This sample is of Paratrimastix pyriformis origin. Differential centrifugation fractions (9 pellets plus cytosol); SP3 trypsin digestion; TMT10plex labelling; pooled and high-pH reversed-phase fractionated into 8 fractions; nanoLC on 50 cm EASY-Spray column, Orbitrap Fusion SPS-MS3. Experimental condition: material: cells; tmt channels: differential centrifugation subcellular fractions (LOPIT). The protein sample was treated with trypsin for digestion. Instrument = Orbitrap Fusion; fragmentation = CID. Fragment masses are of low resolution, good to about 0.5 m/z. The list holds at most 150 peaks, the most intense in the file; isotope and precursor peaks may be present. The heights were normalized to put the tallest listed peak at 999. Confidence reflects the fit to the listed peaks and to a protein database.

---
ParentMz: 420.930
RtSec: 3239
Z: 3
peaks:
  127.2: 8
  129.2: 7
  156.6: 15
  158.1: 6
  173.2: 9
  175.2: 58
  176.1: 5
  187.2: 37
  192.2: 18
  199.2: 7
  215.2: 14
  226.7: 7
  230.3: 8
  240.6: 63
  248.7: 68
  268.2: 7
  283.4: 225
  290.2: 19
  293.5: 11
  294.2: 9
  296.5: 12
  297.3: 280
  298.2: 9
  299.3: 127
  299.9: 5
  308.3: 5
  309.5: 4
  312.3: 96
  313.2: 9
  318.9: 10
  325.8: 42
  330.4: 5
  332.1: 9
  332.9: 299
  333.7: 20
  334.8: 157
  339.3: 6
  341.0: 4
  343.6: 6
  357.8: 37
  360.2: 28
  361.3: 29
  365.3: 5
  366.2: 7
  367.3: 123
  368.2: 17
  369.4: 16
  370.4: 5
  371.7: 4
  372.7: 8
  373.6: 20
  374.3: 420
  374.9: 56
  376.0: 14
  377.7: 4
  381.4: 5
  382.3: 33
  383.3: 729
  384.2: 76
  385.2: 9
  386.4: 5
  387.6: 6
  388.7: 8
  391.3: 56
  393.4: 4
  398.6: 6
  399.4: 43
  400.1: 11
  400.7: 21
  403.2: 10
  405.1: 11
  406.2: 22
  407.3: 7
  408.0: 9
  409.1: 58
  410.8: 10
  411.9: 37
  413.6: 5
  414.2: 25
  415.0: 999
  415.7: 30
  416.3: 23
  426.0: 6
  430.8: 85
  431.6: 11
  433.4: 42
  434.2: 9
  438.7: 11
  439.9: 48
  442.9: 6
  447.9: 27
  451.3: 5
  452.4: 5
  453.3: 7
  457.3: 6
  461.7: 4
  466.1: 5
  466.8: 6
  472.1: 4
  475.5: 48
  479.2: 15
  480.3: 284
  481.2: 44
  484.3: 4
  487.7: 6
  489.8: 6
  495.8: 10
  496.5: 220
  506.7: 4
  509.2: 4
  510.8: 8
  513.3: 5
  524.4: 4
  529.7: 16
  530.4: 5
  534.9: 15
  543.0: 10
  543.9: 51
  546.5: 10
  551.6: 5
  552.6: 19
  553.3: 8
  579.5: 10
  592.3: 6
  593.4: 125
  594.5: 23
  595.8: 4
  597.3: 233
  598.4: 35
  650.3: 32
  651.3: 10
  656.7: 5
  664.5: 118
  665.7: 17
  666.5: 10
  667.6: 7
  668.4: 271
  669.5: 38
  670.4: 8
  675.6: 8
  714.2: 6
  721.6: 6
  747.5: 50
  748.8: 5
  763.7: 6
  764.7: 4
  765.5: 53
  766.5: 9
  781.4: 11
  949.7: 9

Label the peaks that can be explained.
| m/z | ion |
|---|---|
| 415.0 | p-H2O+++ |
| 383.3 | y3 |
| 374.3 | b5-H2O++ |
| 332.9 | b4++ |
| 480.3 | b2 |
| 297.3 | b3++ |
| 668.4 | y6 |
| 597.3 | y5 |
| 496.5 | y4 |
| 334.8 | y6++ |
| 299.3 | y5++ |
| 593.4 | b3 |
| 367.3 | b1 |
| 664.5 | b4 |
| 312.3 | y2 |
| 430.8 | b6-H2O++ |
| 384.2 | y3 iso1 |
| 248.7 | y4++ |
| 175.2 | y1 |
| 391.3 | y7++ |
| 765.5 | b5 |
| 543.9 | b8++ |
| 747.5 | b5-H2O |
| 439.9 | b6++ |
| 475.5 | b7++ |
| 481.2 | b2 iso1 |
| 669.5 | y6 iso1 |
| 598.4 | y5 iso1 |
| 447.9 | y8++ |
| 594.5 | b3 iso1 |
| 368.2 | b1 iso1 |
| 766.5 | b5 iso1 |

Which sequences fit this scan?
- [TMT6plex]-HLLATIAHR (almost certain, 99%)

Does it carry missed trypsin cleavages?
None.

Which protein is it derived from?
40S ribosomal protein S8 (PAPYR_8712, A0ABQ8UH82), residues 148 to 156.

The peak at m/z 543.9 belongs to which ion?
The peak at m/z 543.9 is assigned to b8++, which represents the first 8 residues (HLLATIAH), charge 2+.